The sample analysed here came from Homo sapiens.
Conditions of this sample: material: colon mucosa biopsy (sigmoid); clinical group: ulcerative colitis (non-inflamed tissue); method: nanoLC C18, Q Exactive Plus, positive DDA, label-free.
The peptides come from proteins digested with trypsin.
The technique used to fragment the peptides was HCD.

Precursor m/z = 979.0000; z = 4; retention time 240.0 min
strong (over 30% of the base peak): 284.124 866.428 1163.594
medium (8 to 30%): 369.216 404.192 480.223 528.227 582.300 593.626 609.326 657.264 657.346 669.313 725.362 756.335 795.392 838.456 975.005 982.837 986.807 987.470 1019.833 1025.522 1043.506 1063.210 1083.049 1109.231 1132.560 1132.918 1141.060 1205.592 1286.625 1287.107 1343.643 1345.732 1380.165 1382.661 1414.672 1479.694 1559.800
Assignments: y10(2+) = 669.313, y14(3+) = 593.626, y26(3+) = 982.837, y27(3+) +Q = 1025.522, y28(3+) +I = 1063.210, y30(3+) +AH = 1132.560, b4 = 404.192, b7 +LAH = 725.362, b8 +I = 838.456
Proposed sequence: FGAQLAHIQALISGIEAQLGDVRADSERQNQEYQR picked at isotope +1 55%; alternatively something else 45%